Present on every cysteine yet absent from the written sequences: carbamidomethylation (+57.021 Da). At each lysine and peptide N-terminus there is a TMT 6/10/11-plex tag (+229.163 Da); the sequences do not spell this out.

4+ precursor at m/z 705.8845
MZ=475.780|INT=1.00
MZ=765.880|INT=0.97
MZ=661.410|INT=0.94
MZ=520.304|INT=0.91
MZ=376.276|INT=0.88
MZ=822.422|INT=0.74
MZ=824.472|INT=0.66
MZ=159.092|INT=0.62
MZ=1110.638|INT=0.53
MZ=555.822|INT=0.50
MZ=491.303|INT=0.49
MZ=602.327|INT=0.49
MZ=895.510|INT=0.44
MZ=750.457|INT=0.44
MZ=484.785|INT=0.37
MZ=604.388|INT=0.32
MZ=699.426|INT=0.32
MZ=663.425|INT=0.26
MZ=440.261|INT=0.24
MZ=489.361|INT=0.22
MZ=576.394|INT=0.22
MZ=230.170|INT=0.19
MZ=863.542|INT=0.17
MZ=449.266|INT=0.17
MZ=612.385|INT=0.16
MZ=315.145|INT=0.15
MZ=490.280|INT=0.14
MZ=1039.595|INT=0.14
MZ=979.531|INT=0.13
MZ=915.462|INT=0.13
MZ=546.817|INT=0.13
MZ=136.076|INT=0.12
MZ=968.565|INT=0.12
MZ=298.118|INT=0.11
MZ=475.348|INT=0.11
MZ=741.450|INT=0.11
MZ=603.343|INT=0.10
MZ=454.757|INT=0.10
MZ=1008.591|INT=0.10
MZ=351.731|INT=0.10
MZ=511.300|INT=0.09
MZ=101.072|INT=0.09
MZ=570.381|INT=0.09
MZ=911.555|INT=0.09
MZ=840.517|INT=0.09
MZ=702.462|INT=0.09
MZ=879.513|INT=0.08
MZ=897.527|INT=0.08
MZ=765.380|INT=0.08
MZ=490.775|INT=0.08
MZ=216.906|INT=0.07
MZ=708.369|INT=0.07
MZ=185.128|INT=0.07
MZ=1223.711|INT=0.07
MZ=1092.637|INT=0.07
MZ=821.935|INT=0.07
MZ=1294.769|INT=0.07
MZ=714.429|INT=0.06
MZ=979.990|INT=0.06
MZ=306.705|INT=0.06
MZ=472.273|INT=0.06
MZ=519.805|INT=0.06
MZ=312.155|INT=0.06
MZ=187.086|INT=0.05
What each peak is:
mz,ion
376.276,y1+
489.361,y2+
576.394,y3+
663.425,y4+
750.457,y5+
863.542,y6+
702.462,b2+
351.731,b2++
602.327,b7++
708.369,b9++
765.880,b10++
822.422,b11++
915.462,b12++
101.072,Q immonium
159.092,W immonium
230.170,intact tag
What it could be:
#1 KDPTGMDPDDIWQLSSSLK: 99%
Chemical formula: C116[13C]12H205N26[15N]3O39S
Calculated mass: 2819.4984 Da
Mass error: +3.7 ppm
Matched intensity: 36%
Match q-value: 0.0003
From protein: Signal peptidase complex subunit 2 (Spcs2, D3ZD11)
Position in protein: 146-164
Organism: Rattus norvegicus
Observed mass: 2819.509 Da

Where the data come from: Organism of origin: Rattus norvegicus. Sample conditions: material: adenohypophysis; multiplexed conditions: negative control and GnRH (gonadorelin) treated. The proteins were cleaved with trypsin. Instrument used: Q Exactive HF. Fragmentation used: HCD.